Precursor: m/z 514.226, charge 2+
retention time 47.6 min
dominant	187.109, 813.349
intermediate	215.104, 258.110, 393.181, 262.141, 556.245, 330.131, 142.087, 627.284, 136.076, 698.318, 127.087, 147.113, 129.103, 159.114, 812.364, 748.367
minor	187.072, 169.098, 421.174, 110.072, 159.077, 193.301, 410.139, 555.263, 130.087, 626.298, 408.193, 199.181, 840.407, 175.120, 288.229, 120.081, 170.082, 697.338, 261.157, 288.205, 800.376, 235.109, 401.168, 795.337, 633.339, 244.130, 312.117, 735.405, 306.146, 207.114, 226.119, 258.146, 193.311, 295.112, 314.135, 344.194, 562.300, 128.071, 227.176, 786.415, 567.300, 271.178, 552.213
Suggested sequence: DVDAAYMN[Deamidated]K, 99%
Modified residues: deamidation on N8
Monoisotopic mass: 1026.4328 Da
Share of listed intensity explained: 74%
Bond coverage: 7 of 8
Neutral mass: 1026.437 Da
Residues whose order the peaks leave open: D1-V2
Fragment annotation:
147.113,y1
262.141,y2
393.181,y3
556.245,y4
627.284,y5
698.318,y6
813.349,y7
215.104,b2
330.131,b3
401.168,b4
129.103,y1-H2O
130.087,y1-NH3
244.130,y2-H2O
795.337,y7-H2O
312.117,b3-H2O
187.109,a2
159.077,DA-CO internal
187.072,DA internal
207.114,AY-CO internal
235.109,AY internal
258.110,DAA internal
295.112,YM internal
306.146,AAY internal
410.139,YMN[Deamidated] internal
421.174,DAAY internal
136.076,immonium Y

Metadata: Sample from Homo sapiens. Experimental condition: material: saliva; clinical group: healthy; fraction: 2. The protease here was trypsin. Acquired with HCD fragmentation.